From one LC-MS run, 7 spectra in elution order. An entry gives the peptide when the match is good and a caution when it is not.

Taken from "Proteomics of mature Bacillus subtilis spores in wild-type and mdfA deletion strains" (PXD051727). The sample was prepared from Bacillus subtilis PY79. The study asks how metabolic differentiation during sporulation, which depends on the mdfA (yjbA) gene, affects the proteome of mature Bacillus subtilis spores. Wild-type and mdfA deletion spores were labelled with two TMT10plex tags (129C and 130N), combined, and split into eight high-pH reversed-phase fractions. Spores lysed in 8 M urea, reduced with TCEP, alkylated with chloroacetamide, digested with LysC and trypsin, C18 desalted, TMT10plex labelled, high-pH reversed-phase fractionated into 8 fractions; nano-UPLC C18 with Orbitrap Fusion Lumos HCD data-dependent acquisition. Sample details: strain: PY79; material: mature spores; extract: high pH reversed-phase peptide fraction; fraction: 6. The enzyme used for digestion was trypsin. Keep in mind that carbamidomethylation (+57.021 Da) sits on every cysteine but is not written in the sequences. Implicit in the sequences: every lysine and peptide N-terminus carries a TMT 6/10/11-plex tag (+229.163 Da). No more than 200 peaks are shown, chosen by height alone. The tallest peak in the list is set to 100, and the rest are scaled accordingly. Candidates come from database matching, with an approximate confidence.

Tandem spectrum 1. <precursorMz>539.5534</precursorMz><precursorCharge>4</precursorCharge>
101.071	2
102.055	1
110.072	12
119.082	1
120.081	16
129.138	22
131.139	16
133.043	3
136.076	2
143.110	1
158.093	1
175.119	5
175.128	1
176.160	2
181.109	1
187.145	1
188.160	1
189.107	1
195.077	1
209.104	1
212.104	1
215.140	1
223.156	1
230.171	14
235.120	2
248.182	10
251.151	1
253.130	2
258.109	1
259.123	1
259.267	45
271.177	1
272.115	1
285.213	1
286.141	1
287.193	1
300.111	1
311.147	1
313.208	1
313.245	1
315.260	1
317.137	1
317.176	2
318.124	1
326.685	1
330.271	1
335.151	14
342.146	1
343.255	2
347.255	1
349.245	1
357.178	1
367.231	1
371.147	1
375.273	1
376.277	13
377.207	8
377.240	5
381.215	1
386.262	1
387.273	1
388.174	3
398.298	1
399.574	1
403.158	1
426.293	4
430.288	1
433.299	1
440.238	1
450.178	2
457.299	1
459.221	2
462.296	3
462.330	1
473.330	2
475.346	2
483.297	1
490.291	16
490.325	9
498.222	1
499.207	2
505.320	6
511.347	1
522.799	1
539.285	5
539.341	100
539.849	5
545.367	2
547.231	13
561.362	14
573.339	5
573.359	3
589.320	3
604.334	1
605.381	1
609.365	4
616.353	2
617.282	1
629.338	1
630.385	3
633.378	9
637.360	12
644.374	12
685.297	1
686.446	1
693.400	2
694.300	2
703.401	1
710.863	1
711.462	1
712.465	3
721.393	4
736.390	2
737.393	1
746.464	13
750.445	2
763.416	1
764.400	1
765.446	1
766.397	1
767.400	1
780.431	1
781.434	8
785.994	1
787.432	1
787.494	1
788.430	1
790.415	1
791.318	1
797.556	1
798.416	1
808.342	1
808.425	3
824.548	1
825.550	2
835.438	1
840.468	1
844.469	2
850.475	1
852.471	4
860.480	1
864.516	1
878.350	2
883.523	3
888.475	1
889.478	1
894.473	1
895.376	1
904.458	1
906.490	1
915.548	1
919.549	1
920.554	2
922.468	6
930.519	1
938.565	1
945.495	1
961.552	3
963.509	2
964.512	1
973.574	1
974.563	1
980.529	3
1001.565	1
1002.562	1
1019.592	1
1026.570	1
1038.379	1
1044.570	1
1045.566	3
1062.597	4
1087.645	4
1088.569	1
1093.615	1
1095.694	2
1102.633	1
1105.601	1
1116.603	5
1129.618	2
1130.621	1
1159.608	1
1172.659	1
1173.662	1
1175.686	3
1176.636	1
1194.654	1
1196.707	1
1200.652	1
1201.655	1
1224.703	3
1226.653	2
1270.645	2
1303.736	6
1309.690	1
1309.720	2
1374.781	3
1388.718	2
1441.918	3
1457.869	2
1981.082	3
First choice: GW(+15.99)KDTIQAHAGEVLR
Conf.: 0.70
Observed mass: 2154.184 Da
Assignments: 175.119 [y(1)]; 387.273 [y(3)]; 573.339 [y(5)]; 644.374 [y(6)]; 781.434 [y(7)]; 852.471 [y(8)]; 980.529 [y(9)]; 1093.615 [y(10)]; 1194.654 [y(11)]; 1309.690 [y(12)]; 287.193 [b(1)]; 961.552 [b(4)]; 1062.597 [b(5)]; 1175.686 [b(6)]; 1303.736 [b(7)]; 1374.781 [b(8)]; 1981.082 [b(14)]; 158.093 [y(1)-NH3]; 271.177 [y(2)-NH3]; 763.416 [y(7)-H2O]; 764.400 [y(7)-NH3]; 835.438 [y(8)-NH3]; 963.509 [y(9)-NH3]; 589.320 [y(11)-NH3++]; 1045.566 [b(5)-NH3]; 522.799 [b(5)-H2O++]; 101.071 [imm Q]; 102.055 [imm E]; 110.072 [imm H]; 230.171 [whole tag]; 129.138 [tag reporter]; 131.139 [tag reporter]; 964.512 [y(9)-NH3 13C]

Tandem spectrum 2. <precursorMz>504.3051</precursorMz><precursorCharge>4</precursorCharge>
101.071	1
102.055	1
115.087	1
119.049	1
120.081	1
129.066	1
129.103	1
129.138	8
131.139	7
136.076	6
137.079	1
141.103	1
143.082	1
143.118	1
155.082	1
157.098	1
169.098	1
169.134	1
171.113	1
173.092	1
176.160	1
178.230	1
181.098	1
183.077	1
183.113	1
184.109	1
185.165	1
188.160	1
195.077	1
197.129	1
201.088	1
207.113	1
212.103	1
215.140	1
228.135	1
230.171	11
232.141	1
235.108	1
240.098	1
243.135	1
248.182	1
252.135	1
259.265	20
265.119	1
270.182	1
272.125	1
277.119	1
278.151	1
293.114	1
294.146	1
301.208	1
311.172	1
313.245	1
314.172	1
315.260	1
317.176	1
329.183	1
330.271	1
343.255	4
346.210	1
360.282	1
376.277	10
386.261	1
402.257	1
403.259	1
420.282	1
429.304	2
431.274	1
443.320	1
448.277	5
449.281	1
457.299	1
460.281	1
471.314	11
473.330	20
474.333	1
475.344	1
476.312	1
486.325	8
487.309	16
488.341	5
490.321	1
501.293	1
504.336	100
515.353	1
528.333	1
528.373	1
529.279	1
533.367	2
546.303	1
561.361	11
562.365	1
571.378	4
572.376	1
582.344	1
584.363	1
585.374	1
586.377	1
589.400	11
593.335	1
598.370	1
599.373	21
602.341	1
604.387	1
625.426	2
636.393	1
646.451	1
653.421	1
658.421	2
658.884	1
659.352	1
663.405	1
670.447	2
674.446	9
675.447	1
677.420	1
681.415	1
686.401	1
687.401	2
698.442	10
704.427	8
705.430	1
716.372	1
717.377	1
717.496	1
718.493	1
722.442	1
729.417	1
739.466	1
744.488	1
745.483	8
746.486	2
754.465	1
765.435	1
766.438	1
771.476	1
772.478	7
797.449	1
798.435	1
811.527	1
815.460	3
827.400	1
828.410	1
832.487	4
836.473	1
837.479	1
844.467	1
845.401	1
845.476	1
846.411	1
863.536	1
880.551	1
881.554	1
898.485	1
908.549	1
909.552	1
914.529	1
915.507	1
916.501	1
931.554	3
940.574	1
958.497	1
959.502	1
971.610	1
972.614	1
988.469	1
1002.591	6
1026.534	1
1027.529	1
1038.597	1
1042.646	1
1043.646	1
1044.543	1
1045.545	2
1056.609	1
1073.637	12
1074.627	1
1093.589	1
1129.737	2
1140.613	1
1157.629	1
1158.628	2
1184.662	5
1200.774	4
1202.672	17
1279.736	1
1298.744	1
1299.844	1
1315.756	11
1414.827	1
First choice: LQQVIEAAVQN(+0.98)GRK with an M+1 precursor
Conf.: 0.90
Calculated mass: 2012.1784 Da
Bond coverage: 12 of 13
Observed mass: 2013.191 Da (M+1 peak)
Assignments: 376.277 [y(1)]; 589.400 [y(3)]; 704.427 [y(4)]; 832.487 [y(5)]; 931.554 [y(6)]; 1002.591 [y(7)]; 1073.637 [y(8)]; 1202.672 [y(9)]; 1315.756 [y(10)]; 1414.827 [y(11)]; 343.255 [b(1)]; 471.314 [b(2)]; 599.373 [b(3)]; 698.442 [b(4)]; 811.527 [b(5)]; 940.574 [b(6)]; 515.353 [y(2)-NH3]; 687.401 [y(4)-NH3]; 815.460 [y(5)-NH3]; 914.529 [y(6)-NH3]; 1056.609 [y(8)-NH3]; 1184.662 [y(9)-H2O]; 582.344 [b(3)-NH3]; 681.415 [b(4)-NH3]; 315.260 [a(1)]; 443.320 [a(2)]; 571.378 [a(3)]; 670.447 [a(4)]; 115.087 [AA-CO internal]; 143.082 [AA internal]; 143.118 [AV-CO internal]; 171.113 [AV internal]; 173.092 [EA-CO internal]; 183.077 [EA-H2O internal]; 201.088 [EA internal]; 215.140 [IE-CO internal]; 228.135 [QV internal]; 243.135 [IE internal]; 272.125 [EAA internal]; 314.172 [IEA internal]; 101.071 [imm Q]; 102.055 [imm E]; 230.171 [whole tag]; 129.138 [tag reporter]; 131.139 [tag reporter]; 572.376 [a(3) 13C]; 705.430 [y(4) 13C]

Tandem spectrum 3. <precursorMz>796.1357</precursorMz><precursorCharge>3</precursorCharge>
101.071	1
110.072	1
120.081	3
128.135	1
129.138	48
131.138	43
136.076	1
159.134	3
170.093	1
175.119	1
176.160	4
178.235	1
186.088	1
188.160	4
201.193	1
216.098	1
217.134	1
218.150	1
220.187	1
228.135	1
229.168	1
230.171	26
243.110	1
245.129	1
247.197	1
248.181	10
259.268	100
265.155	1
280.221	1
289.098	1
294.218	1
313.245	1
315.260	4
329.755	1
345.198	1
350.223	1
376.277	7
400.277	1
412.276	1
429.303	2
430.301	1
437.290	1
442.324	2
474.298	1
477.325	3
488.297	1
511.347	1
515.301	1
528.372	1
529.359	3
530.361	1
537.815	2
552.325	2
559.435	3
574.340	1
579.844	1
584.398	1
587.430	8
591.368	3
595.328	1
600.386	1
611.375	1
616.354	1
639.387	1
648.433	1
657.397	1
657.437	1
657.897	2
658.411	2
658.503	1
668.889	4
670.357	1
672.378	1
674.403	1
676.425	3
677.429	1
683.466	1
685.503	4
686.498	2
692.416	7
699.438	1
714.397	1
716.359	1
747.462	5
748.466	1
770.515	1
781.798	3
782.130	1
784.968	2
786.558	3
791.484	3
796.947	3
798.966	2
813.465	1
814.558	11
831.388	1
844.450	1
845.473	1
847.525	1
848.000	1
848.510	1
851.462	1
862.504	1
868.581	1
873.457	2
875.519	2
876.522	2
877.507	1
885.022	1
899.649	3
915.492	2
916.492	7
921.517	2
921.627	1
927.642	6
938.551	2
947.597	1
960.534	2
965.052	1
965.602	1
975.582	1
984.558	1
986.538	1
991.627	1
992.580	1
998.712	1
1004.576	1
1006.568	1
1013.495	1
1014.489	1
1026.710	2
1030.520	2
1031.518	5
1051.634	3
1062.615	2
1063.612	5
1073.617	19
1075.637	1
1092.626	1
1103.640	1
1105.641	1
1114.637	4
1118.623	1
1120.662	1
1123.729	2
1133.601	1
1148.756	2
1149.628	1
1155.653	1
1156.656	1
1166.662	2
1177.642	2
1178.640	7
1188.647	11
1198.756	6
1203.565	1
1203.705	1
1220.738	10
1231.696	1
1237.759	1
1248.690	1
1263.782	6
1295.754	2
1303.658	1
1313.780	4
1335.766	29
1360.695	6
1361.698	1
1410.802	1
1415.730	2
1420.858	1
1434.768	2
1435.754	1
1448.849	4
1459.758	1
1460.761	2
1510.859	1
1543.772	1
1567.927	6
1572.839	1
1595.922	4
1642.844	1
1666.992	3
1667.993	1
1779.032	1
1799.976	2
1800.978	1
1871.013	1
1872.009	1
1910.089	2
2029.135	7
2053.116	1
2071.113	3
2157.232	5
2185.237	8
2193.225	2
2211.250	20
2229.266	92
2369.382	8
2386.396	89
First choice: KVQLVGDDLFVTNTK plus a sodium ion in place of a proton (+21.982 Da), site not determined
Conf.: 0.90
Observed mass: 2385.385 Da
Assignments: 376.277 [y(1)]; 477.325 [y(2)]; 591.368 [y(3)]; 692.416 [y(4)]; 791.484 [y(5)]; 938.551 [y(6)]; 1051.634 [y(7)]; 1188.647 [y(8)]; 1360.695 [y(10)]; 1459.758 [y(11)]; 1572.839 [y(12)]; 1799.976 [y(14)]; 587.430 [b(1)]; 294.218 [b(1)++]; 814.558 [b(3)]; 927.642 [b(4)]; 1026.710 [b(5)]; 1198.756 [b(7)]; 1335.766 [b(8)]; 1448.849 [b(9)]; 1595.922 [b(10)]; 848.000 [b(11)++]; 1910.089 [b(13)]; 574.340 [y(3)-NH3]; 674.403 [y(4)-H2O]; 559.435 [a(1)]; 658.503 [a(2)]; 786.558 [a(3)]; 899.649 [a(4)]; 998.712 [a(5)]; 1420.858 [a(9)]; 1567.927 [a(10)]; 2386.396 [p]; 101.071 [imm Q]; 120.081 [imm F]; 230.171 [whole tag]; 128.135 [tag reporter]; 129.138 [tag reporter]; 131.138 [tag reporter]; 1361.698 [y(10) 13C]; 1460.761 [y(11) 13C]; 1800.978 [y(14) 13C]

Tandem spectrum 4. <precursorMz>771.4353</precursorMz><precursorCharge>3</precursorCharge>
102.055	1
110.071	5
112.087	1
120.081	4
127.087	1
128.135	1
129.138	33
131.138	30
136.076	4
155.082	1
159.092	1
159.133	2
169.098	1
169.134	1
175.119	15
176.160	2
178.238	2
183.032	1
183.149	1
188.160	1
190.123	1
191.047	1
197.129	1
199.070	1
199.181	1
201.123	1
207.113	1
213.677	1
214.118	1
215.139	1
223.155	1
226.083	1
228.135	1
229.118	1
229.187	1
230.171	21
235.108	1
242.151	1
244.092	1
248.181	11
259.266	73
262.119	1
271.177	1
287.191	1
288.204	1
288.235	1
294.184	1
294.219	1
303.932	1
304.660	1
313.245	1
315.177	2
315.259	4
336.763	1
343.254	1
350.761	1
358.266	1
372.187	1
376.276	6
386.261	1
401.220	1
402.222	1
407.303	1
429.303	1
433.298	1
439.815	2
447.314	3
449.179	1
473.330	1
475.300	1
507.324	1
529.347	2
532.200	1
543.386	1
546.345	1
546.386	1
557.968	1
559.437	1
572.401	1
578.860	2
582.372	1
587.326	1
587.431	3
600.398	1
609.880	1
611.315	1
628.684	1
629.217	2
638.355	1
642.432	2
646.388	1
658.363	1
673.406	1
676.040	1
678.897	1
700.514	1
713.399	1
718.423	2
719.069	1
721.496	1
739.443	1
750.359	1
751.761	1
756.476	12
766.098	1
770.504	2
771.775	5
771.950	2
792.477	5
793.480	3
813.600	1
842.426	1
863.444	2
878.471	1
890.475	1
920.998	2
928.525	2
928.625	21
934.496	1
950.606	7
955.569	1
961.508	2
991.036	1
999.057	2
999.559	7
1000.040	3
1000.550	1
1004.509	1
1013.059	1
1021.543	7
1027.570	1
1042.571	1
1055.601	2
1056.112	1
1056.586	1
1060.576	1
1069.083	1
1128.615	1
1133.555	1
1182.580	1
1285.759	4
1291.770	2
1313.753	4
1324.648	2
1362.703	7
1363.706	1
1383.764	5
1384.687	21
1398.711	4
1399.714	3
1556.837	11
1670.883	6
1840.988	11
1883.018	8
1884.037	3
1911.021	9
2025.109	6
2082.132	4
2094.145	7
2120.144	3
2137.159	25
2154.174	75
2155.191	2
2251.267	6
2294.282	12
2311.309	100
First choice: KLLDYAEAGDNIGALLR and a sodium ion in place of a proton (+21.982 Da), position not fixed by the fragments
Conf.: 0.90
Observed mass: 2311.284 Da
Assignments: 175.119 [y(1)]; 288.204 [y(2)]; 529.347 [y(5)]; 642.432 [y(6)]; 756.476 [y(7)]; 1021.543 [y(10)]; 611.315 [y(12)++]; 1384.687 [y(13)]; 750.359 [y(14)++]; 863.444 [y(16)++]; 587.431 [b(1)]; 294.219 [b(1)++]; 700.514 [b(2)]; 350.761 [b(2)++]; 813.600 [b(3)]; 407.303 [b(3)++]; 928.625 [b(4)]; 546.345 [b(5)++]; 1291.770 [b(7)]; 646.388 [b(7)++]; 1556.837 [b(10)]; 1670.883 [b(11)]; 1840.988 [b(13)]; 920.998 [b(13)++]; 2025.109 [b(15)]; 1013.059 [b(15)++]; 271.177 [y(2)-NH3]; 739.443 [y(7)-NH3]; 1004.509 [y(10)-NH3]; 1133.555 [y(11)-NH3]; 559.437 [a(1)]; 242.151 [IGA internal]; 102.055 [imm E]; 112.087 [imm R-NH3]; 136.076 [imm Y]; 230.171 [whole tag]; 128.135 [tag reporter]; 129.138 [tag reporter]; 131.138 [tag reporter]

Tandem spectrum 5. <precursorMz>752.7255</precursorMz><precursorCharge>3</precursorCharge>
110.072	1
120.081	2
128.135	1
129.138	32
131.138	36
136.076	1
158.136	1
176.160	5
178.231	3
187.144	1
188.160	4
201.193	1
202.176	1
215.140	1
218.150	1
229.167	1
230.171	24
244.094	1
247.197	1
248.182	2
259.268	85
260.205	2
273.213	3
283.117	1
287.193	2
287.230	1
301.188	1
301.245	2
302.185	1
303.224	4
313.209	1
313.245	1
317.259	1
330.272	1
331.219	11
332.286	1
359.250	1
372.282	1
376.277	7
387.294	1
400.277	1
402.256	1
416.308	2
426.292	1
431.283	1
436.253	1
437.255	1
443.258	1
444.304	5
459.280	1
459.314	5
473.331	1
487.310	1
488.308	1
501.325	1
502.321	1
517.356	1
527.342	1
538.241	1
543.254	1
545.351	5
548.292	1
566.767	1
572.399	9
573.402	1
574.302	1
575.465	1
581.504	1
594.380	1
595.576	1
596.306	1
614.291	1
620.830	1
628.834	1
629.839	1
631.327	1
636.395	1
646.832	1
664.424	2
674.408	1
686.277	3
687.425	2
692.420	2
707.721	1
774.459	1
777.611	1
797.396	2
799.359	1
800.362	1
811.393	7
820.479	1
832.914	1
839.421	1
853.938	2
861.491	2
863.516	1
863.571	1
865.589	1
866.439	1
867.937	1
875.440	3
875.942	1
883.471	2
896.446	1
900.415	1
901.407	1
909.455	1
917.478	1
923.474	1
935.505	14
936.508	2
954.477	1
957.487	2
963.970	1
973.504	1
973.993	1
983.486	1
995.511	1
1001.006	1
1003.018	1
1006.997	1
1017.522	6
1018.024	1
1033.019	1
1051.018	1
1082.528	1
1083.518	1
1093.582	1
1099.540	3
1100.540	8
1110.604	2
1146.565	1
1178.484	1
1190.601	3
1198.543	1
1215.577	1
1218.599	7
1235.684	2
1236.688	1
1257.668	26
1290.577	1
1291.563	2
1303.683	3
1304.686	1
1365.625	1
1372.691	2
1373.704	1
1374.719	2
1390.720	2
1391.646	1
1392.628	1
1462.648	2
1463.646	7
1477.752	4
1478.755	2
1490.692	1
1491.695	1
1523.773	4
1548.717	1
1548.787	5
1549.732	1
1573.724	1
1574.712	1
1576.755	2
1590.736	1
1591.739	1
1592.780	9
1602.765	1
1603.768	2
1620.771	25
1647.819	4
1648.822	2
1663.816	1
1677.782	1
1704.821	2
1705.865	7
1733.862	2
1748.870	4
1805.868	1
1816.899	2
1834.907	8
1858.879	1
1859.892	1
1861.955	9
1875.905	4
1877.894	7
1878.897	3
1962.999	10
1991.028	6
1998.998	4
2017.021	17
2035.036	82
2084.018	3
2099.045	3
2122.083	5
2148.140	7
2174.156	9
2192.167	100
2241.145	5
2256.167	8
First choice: TITFQDFNLSSDLM(+15.99)K with a sodium ion in place of a proton (+21.982 Da) (unlocalised)
Conf.: 0.40
Observed mass: 2255.155 Da
Assignments: 376.277 [y(1)]; 636.395 [y(3)]; 331.219 [b(1)]; 444.304 [b(2)]; 545.351 [b(3)]; 692.420 [b(4)]; 820.479 [b(5)]; 957.487 [b(6)]; 1218.599 [b(8)]; 1620.771 [b(12)]; 1733.862 [b(13)]; 359.250 [y(1)-NH3]; 459.314 [y(2)-CH4SO]; 572.399 [y(3)-CH4SO]; 687.425 [y(4)-CH4SO]; 774.459 [y(5)-CH4SO]; 861.491 [y(6)-CH4SO]; 1235.684 [y(9)-CH4SO]; 1372.691 [y(10)-CH4SO]; 1647.819 [y(12)-CH4SO]; 1748.870 [y(13)-CH4SO]; 1861.955 [y(14)-CH4SO]; 954.477 [y(14)-H2O++]; 426.292 [b(2)-H2O]; 527.342 [b(3)-H2O]; 674.408 [b(4)-H2O]; 1602.765 [b(12)-H2O]; 1816.899 [b(14)-CH4SO]; 303.224 [a(1)]; 416.308 [a(2)]; 517.356 [a(3)]; 664.424 [a(4)]; 1190.601 [a(8)]; 1592.780 [a(12)]; 1705.865 [a(13)]; 2256.167 [p]; 120.081 [imm F]; 230.171 [whole tag]; 128.135 [tag reporter]; 129.138 [tag reporter]; 131.138 [tag reporter]; 573.402 [y(3)-CH4SO 13C]; 1236.688 [y(9)-CH4SO 13C]; 1373.704 [y(10)-CH4SO 13C]; 1603.768 [b(12)-H2O 13C]; 1648.822 [y(12)-CH4SO 13C]

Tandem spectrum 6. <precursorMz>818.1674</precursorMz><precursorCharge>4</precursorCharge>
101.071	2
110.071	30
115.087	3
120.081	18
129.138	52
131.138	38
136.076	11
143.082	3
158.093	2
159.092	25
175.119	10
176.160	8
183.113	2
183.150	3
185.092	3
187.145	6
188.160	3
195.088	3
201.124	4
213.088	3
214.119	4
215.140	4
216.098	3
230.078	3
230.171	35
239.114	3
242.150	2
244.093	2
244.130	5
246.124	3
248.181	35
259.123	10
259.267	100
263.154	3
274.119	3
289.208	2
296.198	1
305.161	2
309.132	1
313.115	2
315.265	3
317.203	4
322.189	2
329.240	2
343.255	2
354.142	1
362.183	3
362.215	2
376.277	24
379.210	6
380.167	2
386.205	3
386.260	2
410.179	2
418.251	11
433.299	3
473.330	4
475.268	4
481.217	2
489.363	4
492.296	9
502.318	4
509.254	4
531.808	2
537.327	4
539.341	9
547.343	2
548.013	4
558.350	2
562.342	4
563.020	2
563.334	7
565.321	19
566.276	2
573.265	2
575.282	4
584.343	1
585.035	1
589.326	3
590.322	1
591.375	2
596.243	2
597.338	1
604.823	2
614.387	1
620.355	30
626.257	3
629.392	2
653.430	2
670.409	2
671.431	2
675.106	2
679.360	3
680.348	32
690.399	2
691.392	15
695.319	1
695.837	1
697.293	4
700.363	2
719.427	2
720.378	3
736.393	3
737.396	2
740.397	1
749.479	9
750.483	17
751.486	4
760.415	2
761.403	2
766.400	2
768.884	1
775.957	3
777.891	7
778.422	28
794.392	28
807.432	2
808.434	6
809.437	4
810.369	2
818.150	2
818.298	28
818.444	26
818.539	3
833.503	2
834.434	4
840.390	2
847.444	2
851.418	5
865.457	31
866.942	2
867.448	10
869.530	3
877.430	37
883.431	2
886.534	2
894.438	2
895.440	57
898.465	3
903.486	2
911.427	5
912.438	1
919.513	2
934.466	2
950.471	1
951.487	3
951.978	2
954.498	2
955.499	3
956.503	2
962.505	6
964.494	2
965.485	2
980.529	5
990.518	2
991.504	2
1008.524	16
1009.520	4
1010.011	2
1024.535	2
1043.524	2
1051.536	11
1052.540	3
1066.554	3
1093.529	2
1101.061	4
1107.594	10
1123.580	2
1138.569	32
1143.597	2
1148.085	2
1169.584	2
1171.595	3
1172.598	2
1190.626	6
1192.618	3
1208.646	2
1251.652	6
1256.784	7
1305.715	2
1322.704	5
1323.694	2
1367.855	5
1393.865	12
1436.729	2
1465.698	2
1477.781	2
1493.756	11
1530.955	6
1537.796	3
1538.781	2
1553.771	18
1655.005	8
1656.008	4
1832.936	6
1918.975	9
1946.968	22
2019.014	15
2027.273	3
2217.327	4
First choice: STFN(+0.98)NTIVTITDTHGNAISWSSAGALGFR with an M+1 precursor
Conf.: 0.90
Calculated mass: 3267.6363 Da
Bond coverage: 25 of 28
Observed mass: 3268.640 Da (M+1 peak)
Assignments: 175.119 [y(1)]; 322.189 [y(2)]; 379.210 [y(3)]; 492.296 [y(4)]; 563.334 [y(5)]; 620.355 [y(6)]; 691.392 [y(7)]; 778.422 [y(8)]; 865.457 [y(9)]; 1051.536 [y(10)]; 1138.569 [y(11)]; 1251.652 [y(12)]; 1436.729 [y(14)]; 1493.756 [y(15)]; 317.203 [b(1)]; 418.251 [b(2)]; 565.321 [b(3)]; 680.348 [b(4)]; 794.392 [b(5)]; 895.440 [b(6)]; 1008.524 [b(7)]; 1107.594 [b(8)]; 1208.646 [b(9)]; 1537.796 [b(12)]; 1832.936 [b(15)]; 1946.968 [b(16)]; 158.093 [y(1)-NH3]; 305.161 [y(2)-NH3]; 362.183 [y(3)-NH3]; 475.268 [y(4)-NH3]; 760.415 [y(8)-H2O]; 761.403 [y(8)-NH3]; 847.444 [y(9)-H2O]; 877.430 [b(6)-H2O]; 990.518 [b(7)-H2O]; 991.504 [b(7)-NH3]; 1190.626 [b(9)-H2O]; 965.485 [b(16)-NH3++]; 1101.061 [b(19)-NH3++]; 289.208 [a(1)]; 537.327 [a(3)]; 766.400 [a(5)]; 867.448 [a(6)]; 980.529 [a(7)]; 1918.975 [a(16)]; 183.113 [VT-H2O internal]; 187.145 [TI-CO internal]; 195.088 [HG internal]; 201.124 [VT internal]; 215.140 [TI internal]; 216.098 [NT internal]; 230.078 [N(+0.98)N internal]; 239.114 [TH internal]; 242.150 [GAL internal]; 246.124 [SW-CO internal]; 274.119 [SW internal]; 309.132 [HGN internal]; 354.142 [DTH internal]; 380.167 [HGNA internal]; 386.205 [NAIS internal]; 410.179 [THGN internal]; 110.071 [imm H]; 120.081 [imm F]; 159.092 [imm W]; 230.171 [whole tag]; 129.138 [tag reporter]; 131.138 [tag reporter]; 1009.520 [b(7) 13C]; 1052.540 [y(10) 13C]

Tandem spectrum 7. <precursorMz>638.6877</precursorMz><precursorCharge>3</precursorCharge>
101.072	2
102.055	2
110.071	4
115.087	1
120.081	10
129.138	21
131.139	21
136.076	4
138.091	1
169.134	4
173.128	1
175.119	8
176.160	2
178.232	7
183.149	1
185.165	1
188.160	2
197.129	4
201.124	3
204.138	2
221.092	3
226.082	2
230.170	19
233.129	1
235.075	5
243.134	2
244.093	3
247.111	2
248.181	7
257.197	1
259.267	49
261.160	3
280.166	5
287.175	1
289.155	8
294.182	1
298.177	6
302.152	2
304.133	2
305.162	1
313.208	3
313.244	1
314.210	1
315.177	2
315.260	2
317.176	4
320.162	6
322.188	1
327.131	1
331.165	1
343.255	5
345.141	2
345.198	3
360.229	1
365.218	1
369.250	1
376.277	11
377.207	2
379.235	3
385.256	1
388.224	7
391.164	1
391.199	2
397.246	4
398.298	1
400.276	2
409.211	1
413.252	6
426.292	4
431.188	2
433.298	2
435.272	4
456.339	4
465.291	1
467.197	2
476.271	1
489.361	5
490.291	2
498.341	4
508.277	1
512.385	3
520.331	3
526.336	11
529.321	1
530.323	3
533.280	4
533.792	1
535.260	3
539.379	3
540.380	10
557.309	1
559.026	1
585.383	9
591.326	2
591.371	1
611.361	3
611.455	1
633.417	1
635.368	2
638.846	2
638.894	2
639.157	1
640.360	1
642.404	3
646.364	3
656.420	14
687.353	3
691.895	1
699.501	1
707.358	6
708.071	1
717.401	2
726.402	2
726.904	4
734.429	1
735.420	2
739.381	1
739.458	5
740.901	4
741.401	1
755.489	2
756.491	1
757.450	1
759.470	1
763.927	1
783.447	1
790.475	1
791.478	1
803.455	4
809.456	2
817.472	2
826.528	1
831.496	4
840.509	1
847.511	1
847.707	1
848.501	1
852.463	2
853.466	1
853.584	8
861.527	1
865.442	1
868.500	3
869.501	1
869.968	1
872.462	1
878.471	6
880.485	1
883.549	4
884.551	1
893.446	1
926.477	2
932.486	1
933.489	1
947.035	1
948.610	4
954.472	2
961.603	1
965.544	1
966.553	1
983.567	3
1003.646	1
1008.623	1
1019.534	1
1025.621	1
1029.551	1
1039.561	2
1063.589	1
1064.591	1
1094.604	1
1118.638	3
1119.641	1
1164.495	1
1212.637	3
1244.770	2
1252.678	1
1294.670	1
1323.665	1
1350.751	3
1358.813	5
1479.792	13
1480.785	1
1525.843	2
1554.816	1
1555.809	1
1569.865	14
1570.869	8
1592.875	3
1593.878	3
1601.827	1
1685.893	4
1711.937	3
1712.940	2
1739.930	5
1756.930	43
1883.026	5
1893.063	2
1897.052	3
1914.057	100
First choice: unassigned
Observed mass: 1913.041 Da